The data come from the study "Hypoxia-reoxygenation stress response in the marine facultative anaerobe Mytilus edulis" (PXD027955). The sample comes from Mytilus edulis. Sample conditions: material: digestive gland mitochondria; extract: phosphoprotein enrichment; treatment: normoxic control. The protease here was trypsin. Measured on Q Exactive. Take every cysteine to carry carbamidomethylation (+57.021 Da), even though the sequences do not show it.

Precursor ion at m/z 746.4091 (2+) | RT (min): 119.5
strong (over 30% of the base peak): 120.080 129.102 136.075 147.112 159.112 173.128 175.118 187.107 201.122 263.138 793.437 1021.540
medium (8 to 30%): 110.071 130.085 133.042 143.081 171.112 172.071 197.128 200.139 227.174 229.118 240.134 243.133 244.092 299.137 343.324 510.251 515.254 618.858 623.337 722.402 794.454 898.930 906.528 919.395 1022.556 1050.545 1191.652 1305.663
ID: SVNGLDLAVIEFSK, probability 99%
Share of listed intensity explained: 58%; Measured neutral mass: 1490.804 Da; Order not shown by the fragments: S1-V2, G4-L5, E11-S13
Fragment assignments: 147.112 y1 | 510.251 y4 | 623.337 y5 | 722.402 y6 | 793.437 y7 | 906.528 y8 | 1021.540 y9 | 1191.652 y11 | 187.107 b2 | 129.102 y1-H2O | 130.085 y1-NH3 | 159.112 a2 | 171.112 int(GL) | 172.071 int(NG) | 201.122 int(LD-CO) | 229.118 int(LD) | 243.133 int(IE) | 120.080 imm F